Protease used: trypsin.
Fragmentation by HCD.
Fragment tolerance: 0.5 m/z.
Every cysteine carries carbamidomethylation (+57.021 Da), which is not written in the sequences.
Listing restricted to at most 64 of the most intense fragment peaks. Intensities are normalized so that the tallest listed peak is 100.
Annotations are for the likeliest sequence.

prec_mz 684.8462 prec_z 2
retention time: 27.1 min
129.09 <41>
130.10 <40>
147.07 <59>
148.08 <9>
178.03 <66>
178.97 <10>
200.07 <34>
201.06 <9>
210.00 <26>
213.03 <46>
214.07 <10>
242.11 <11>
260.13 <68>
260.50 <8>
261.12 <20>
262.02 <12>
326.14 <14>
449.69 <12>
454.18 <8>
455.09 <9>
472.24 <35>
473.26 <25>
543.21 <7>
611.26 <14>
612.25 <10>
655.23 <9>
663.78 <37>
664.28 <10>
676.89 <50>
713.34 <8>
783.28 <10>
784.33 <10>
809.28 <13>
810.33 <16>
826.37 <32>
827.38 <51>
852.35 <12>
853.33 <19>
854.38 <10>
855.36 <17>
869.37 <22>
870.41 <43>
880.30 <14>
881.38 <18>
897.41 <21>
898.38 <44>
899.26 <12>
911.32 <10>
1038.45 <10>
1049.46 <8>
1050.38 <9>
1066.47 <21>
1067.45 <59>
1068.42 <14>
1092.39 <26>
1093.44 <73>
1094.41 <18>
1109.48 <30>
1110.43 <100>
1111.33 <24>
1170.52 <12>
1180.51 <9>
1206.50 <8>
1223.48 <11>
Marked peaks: y(1) +K at 147.07, y(2) +L at 260.13, y(4) +PD at 472.24, y(5) +A at 543.21, b(1) +[Carbamyl]-R at 200.07, b(5) at 611.26, b(7) +TN at 826.37, b(8) +A at 897.41, b(10) +PD at 1109.48, y(1)-H2O at 129.09, y(2)-H2O at 242.11, y(8)-NH3 at 870.41, b(7)-NH3 at 809.28, b(8)-NH3 at 880.30, b(10)-NH3 at 1092.39, a(4) at 454.18, y(8)-H2O or a(8) at 869.37
Best hit: [Carbamyl]-RPQGETNAPDLK (70%)